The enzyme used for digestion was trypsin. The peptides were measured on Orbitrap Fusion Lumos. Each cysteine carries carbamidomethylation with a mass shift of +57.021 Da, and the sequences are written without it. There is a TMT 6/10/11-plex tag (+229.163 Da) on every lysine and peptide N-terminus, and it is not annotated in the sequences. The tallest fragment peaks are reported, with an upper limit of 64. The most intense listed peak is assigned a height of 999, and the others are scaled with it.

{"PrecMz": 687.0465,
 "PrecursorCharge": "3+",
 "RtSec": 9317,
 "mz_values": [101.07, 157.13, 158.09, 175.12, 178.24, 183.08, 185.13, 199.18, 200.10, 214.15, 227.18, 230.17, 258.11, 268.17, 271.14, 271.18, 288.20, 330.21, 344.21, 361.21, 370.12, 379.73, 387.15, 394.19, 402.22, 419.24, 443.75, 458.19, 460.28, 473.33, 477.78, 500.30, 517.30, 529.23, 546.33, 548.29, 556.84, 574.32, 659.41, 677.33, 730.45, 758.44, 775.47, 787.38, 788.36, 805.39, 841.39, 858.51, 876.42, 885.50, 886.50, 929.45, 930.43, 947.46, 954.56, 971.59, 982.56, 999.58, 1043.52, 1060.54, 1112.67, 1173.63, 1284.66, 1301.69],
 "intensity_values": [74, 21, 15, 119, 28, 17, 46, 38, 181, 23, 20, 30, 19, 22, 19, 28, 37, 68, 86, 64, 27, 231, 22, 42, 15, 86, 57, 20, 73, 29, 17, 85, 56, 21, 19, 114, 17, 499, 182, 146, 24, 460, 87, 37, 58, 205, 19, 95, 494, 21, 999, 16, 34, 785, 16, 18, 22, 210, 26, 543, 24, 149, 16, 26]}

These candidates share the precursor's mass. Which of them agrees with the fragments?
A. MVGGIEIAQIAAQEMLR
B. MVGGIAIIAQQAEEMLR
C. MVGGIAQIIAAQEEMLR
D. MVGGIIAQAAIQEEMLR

Answer C: MVGGIAQIIAAQEEMLR. b and y ions matched to peaks: 8 for A, 12 for B, 19 for C and 12 for D.

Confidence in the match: near certain
Ion assignments:
  101.07 Imm-Q
  157.13 int. IA-CO
  158.09 y1-NH3
  175.12 y1
  185.13 int. IA
  199.18 int. II-CO
  200.10 int. AQ
  227.18 int. II
  230.17 whole tag
  258.11 int. QE
  271.14 int. AAQ
  271.18 y2-NH3
  288.20 y2
  361.21 b1
  387.15 int. QEE
  394.19 y6-H2O++
  402.22 y3-NH3
  419.24 y3
  458.19 int. AQEE
  460.28 b2
  517.30 b3
  546.33 a4
  548.29 y4
  574.32 b4
  677.33 y5
  730.45 a6
  758.44 b6
  787.38 y6-H2O
  788.36 y6-NH3
  805.39 y6
  858.51 a7
  876.42 y7
  886.50 b7
  929.45 y8-H2O
  930.43 y8-NH3
  947.46 y8
  971.59 a8
  982.56 b8-NH3
  999.58 b8
  1043.52 y9-NH3
  1060.54 y9
  1112.67 b9
  1173.63 y10
  1284.66 y11-NH3
  1301.69 y11